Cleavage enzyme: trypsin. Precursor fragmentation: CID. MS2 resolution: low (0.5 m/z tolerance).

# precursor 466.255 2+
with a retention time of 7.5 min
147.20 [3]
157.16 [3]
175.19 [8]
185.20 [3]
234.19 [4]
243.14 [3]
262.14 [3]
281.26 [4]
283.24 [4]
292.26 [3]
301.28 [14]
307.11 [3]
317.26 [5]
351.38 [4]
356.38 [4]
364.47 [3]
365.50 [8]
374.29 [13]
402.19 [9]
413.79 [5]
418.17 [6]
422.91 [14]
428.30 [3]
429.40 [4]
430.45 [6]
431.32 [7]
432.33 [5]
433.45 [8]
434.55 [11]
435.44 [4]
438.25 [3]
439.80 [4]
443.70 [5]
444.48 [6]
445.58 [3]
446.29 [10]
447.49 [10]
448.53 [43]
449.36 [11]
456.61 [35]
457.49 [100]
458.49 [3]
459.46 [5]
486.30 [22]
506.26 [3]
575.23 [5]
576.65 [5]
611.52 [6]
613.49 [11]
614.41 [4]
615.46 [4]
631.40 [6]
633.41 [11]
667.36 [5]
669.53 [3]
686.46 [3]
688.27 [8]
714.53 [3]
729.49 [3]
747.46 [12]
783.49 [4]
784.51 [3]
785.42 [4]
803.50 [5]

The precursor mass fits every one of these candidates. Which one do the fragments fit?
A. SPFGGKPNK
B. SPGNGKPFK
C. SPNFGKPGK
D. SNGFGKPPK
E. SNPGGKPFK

C: SPNFGKPGK.

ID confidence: 0.99
What each peak is:
- y1, 147.20
- a2, 157.16
- b2, 185.20
- b3-H2O, 281.26
- y3-H2O, 283.24
- y3, 301.28
- y7²⁺, 374.29
- y8²⁺, 422.91
- b4-H2O, 428.30
- y4, 429.40
- b4, 446.29
- prec-H2O²⁺, 457.49
- y5, 486.30
- b6-H2O, 613.49
- b6, 631.40
- y6, 633.41
- y7-H2O, 729.49
- y7, 747.46
- b8, 785.42